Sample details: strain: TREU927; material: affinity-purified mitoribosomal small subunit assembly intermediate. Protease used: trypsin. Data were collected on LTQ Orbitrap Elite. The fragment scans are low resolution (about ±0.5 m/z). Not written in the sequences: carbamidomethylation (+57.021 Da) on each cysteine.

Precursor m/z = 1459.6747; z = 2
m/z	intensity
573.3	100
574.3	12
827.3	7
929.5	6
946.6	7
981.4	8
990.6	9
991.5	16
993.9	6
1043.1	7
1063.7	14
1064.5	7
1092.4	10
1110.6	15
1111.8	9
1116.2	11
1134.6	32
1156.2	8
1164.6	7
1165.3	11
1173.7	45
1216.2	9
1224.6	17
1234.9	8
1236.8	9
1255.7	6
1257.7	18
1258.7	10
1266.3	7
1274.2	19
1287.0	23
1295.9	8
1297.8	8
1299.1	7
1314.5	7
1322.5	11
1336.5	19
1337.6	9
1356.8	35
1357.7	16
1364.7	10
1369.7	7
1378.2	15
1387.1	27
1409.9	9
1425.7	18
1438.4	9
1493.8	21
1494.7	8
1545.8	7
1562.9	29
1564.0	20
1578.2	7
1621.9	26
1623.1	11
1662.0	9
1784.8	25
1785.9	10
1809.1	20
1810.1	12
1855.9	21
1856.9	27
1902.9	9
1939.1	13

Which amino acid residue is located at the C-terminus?
Lysine, symbol K.

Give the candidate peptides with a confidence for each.
WWVNEEHEFVHQYAFVEDPEVTK (0.99)

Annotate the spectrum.
573.3 [y5] | 1063.7 [y9] | 1134.6 [y10] | 1297.8 [y11] | 1425.7 [y12] | 1562.9 [y13] | 1662.0 [y14] | 1809.1 [y15] | 981.4 [b7] | 1110.6 [b8] | 1257.7 [b9] | 1356.8 [b10] | 1493.8 [b11] | 1621.9 [b12] | 1784.8 [b13] | 1855.9 [b14] | 1116.2 [b17++] | 1173.7 [b18++] | 1545.8 [y13-NH3] | 827.3 [b6-NH3] | 1164.6 [b18-H2O++] | 574.3 [y5 13C] | 1064.5 [y9 13C] | 1111.8 [b8 13C] | 1258.7 [b9 13C] | 1357.7 [b10 13C] | 1494.7 [b11 13C] | 1564.0 [y13 13C] | 1785.9 [b13 13C] | 1810.1 [y15 13C] | 1856.9 [b14 13C]

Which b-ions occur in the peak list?
b7, b8, b9, b10, b11, b12, b13, b14, b17 and b18.

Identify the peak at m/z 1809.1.
The peak at m/z 1809.1 is the ion y15, which here means the last 15 residues (FVHQYAFVEDPEVTK), charge 1+.

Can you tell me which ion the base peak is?
The peak at m/z 573.3 comes from y5, that is, the last 5 residues (PEVTK), charge 1+.